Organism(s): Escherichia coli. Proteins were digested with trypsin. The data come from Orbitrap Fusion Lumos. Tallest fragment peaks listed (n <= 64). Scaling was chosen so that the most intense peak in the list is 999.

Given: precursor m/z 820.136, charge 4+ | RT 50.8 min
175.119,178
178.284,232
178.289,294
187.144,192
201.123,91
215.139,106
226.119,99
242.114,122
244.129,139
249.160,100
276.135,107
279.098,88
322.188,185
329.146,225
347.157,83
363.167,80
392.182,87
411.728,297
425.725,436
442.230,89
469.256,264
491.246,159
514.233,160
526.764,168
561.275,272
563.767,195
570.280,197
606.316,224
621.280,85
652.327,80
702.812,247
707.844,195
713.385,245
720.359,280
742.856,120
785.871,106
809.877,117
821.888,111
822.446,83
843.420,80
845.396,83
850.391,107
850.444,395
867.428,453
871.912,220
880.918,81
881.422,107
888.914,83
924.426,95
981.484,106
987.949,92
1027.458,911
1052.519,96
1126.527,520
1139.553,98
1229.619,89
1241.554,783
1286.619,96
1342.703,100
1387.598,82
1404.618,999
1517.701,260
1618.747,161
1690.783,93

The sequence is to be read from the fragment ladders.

The precursor m/z of 820.136 at charge 4+ translates to a neutral mass of 3276.515 Da.

y series, C-terminal residue first, counted from water plus a proton (19.018):
y1 175.119: +156.101 = R
y2 322.188: +147.069 = F
y3 469.256: +147.068 = F
y4 606.316: +137.060 = H
y5 720.359: +114.043 = N
y6 867.428: +147.069 = F
y7 1027.458: +160.030 = C(+57.02)
y8 1126.527: +99.069 = V
y9 1241.554: +115.027 = D
y10 1404.618: +163.064 = Y
y11 1517.701: +113.083 = L/I
y12 1618.747: +101.046 = T
End of the y ladder to MH+: 1658.78 = an unresolved gap

Beginning at a proton (1.007), read the b ions from the N-terminus:
b2 244.129: +243.122 = possibly D + K, or R + S
b? 713.385: +469.256 = an unresolved gap
b? 850.444: +137.059 = H
b? 981.484: +131.040 = M
b? 1052.519: +71.035 = A
b? 1139.553: +87.034 = S
b? 1286.619: +147.066 = F

Between the cleavages of b 1286.619 and y 1618.747, by the precursor mass: 373.16 = an unresolved gap

Putting the steps together: (243.122 Da)(469.256 Da)HMASF(373.16 Da)TLYDVC[Carbamidomethyl]FNHFFR. This is not a full sequence. L stands for leucine or isoleucine, which have the same mass.

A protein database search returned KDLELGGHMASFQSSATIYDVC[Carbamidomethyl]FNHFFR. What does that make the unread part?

- KD: calculated 243.122, observed 243.122
- LELGG: calculated 469.254, observed 469.256
- QSSA: calculated 373.160, observed 373.16
The peptide's calculated mass is 3276.512 Da.

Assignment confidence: 99%
Peaks accounted for:
y(1) +R 175.119
y(2) +F 322.188
y(3) +F 469.256
y(4) +H 606.316
y(5) +N 720.359
y(6) +F 867.428
y(7) +C[Carbamidomethyl] 1027.458
y(7)^2+ 514.233
y(8) +V 1126.527
y(8)^2+ 563.767
y(9) +D 1241.554
y(9)^2+ 621.280
y(10) +Y 1404.618
y(10)^2+ 702.812
y(11) +I 1517.701
y(12) +T 1618.747
y(12)^2+ 809.877
y(13)^2+ +A 845.396
y(14)^2+ +S 888.914
b(2) +KD 244.129
b(7) 713.385
b(8) +H 850.444
b(8)^2+ 425.725
b(9) +M 981.484
b(9)^2+ 491.246
b(10) +A 1052.519
b(10)^2+ 526.764
b(11) +S 1139.553
b(11)^2+ 570.280
b(12) +F 1286.619
b(13)^2+ +Q 707.844
b(17)^2+ 880.918
y(10)-17 1387.598
y(16)-17^2+ 987.949
b(2)-18 226.119
b(11)-18^2+ 561.275
b(15)-18^2+ 785.871
b(16)-17^2+ 821.888
b(17)-18^2+ 871.912
a(8) 822.446
int. TI-28 187.144
int. TI 215.139
int. FQ 276.135
int. YD 279.098
int. SSAT 347.157
int. SFQ 363.167
int. IYD 392.182
b(17)^2+ iso1 881.422